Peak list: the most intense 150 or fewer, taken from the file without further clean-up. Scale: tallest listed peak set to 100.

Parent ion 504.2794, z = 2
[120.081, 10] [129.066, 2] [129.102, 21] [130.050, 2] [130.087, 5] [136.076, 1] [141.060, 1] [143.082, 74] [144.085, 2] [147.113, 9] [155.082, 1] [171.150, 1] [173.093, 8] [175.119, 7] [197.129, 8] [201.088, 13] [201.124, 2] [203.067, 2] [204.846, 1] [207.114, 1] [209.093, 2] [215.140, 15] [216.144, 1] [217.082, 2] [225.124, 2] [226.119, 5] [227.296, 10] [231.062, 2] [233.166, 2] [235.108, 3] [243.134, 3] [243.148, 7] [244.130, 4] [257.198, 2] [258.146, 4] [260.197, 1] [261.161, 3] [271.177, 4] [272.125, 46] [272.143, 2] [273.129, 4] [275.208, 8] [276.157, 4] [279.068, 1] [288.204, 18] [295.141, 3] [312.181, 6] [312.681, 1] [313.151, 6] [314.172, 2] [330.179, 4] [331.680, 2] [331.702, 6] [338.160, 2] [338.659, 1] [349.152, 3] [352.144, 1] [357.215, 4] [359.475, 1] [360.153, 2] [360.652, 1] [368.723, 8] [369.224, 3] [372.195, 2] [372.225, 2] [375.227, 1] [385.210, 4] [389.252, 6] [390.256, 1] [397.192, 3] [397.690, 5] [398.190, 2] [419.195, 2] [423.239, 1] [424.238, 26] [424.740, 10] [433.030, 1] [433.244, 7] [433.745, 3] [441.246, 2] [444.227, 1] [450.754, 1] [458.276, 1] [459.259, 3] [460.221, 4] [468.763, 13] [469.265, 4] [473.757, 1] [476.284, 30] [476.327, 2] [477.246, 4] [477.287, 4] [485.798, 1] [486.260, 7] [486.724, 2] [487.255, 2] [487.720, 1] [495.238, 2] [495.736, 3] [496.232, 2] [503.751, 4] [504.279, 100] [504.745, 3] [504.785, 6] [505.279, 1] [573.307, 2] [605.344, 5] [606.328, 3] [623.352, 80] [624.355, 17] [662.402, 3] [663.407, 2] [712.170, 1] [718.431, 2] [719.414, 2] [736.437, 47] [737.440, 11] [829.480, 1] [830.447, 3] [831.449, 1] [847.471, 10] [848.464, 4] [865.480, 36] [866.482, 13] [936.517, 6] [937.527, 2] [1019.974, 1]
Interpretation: AAEIFSNKK - confident
Mods: none; Elemental formula: C45H74N12O14; Explained intensity: 80%; Bond coverage: 8 of 8; Neutral mass: 1006.544 Da; Order not shown by the fragments: none
Assignments: 504.28 is precursor^2, 623.35 is y5, 143.08 is b2, 736.44 is y6, 272.13 is b3, 865.48 is y7, 476.28 is y4, 424.24 is y7-H2O^2, 129.10 is y1-H2O, 624.36 is y5 iso1, 215.14 is int(EI-CO), 468.76 is y8^2, 201.09 is int(AE), 866.48 is y7 iso1, 737.44 is y6 iso1, 120.08 is immonium F, 847.47 is y7-H2O, 424.74 is y7-H2O^2 iso1, 147.11 is y1, 275.21 is y2, 173.09 is int(AE-CO), 368.72 is y6^2, 243.15 is int(NK), 433.24 is y7^2, 936.52 is y8, 504.79 is precursor^2 iso1, 312.18 is y5^2, 389.25 is y3, 605.34 is y5-H2O, 130.09 is y1-NH3, 357.22 is a4, 477.25 is int(FSNK), 273.13 is b3 iso1, 477.29 is y4 iso1, 244.13 is a3, 330.18 is int(SNK), 469.27 is y8^2 iso1, 385.21 is b4, 459.26 is y4-NH3, 261.16 is int(IF), 606.33 is y5-NH3, 349.15 is int(FSN), 235.11 is int(FS), 243.13 is int(EI), 369.22 is y6^2 iso1, 433.75 is y7^2 iso1, 314.17 is int(AEI), 719.41 is y6-NH3, 233.17 is int(IF-CO), 144.09 is b2 iso1, 718.43 is y6-H2O, 225.12 is int(EI-H2O), 937.53 is y8 iso1, 372.23 is y3-NH3, 257.20 is y2-H2O, 390.26 is y3 iso1, 312.68 is y5^2 iso1, 458.28 is y4-H2O, 216.14 is int(EI-CO) iso1, 207.11 is int(FS-CO)

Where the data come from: Species of origin: Arabidopsis thaliana. Peptides were generated by digestion with trypsin. For these measurements the instrument was Orbitrap Exploris 480 and fragmentation was done by HCD.